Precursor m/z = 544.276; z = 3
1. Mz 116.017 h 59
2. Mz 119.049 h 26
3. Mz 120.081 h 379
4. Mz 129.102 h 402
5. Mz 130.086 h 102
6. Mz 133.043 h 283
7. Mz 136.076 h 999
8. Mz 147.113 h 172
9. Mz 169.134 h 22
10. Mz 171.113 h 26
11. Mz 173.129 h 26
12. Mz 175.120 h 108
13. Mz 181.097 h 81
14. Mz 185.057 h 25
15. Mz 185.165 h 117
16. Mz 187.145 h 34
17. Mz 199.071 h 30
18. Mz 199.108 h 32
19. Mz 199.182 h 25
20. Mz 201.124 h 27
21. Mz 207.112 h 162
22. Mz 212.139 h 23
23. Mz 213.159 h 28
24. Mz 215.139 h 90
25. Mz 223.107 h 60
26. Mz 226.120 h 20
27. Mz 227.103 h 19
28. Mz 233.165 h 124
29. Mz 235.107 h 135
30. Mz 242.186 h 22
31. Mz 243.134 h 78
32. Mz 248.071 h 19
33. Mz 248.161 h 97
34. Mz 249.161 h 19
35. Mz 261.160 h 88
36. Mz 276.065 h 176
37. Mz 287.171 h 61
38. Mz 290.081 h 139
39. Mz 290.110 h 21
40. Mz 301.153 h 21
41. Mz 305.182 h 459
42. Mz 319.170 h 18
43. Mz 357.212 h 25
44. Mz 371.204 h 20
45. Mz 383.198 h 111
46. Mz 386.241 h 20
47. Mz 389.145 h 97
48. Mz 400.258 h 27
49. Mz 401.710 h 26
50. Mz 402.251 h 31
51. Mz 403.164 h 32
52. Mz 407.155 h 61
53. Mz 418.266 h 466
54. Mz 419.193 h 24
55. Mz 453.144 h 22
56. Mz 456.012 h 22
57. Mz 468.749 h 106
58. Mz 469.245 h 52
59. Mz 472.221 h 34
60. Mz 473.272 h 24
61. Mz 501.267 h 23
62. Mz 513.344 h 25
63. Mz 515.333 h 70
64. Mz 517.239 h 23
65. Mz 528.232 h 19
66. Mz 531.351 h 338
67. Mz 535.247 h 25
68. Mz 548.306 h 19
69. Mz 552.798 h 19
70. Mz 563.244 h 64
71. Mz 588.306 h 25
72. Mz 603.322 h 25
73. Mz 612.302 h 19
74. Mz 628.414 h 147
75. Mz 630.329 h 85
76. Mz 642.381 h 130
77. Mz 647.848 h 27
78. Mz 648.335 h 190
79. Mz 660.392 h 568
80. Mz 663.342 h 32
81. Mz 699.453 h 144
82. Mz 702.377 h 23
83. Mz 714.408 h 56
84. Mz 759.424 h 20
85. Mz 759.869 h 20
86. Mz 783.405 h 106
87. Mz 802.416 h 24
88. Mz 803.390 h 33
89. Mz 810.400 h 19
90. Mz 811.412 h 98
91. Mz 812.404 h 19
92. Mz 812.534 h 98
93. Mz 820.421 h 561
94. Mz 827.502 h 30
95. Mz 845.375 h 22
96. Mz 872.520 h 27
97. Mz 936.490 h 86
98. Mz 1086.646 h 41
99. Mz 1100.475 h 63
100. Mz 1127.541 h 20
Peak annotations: 120.081 [immonium F], 129.102 [y1-H2O], 130.086 [y1-NH3], 133.043 [immonium C(cam)], 136.076 [immonium Y], 147.113 [y1], 171.113 [internal-LG], 201.124 [y4-NH3²⁺], 215.139 [internal-EI-CO], 242.186 [b2], 243.134 [internal-EI], 248.161 [y2], 287.171 [y3-H2O], 290.081 [internal-C[Carbamidomethyl]E], 305.182 [y3], 357.212 [b3], 400.258 [y4-H2O], 401.710 [y7-H2O²⁺], 403.164 [internal-C[Carbamidomethyl]EI], 407.155 [internal-DFGS], 418.266 [y4], 453.144 [internal-YC[Carbamidomethyl]E], 513.344 [y5-H2O], 531.351 [y5], 630.329 [b6-H2O], 642.381 [y6-H2O], 648.335 [b6], 660.392 [y6], 802.416 [y7-H2O], 803.390 [y7-NH3], 820.421 [y7], 1100.475 [b9], 1127.541 [y10]
Proposed peptide: LKDFGSYC[Carbamidomethyl]EILGTK, probability 99%
PTMs: carbamidomethylation on C8; Chemical formula: C73H115N17O23S; Theoretical neutral mass: 1629.8072 Da; Explained intensity: 64%; Backbone bonds with an ion: 11 of 13; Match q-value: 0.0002; Protein match: Opine dehydrogenase domain-containing protein (NEMVEDRAFT_v1g179381, A7RLH1); Taxon: Nematostella vectensis

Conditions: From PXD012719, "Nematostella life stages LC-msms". The biological material was derived from Nematostella vectensis. The protease used was trypsin. Mass spectrometer used: Q Exactive. These are deconvoluted peaks, so an ion of higher charge, the precursor included, can appear at its 1+ m/z.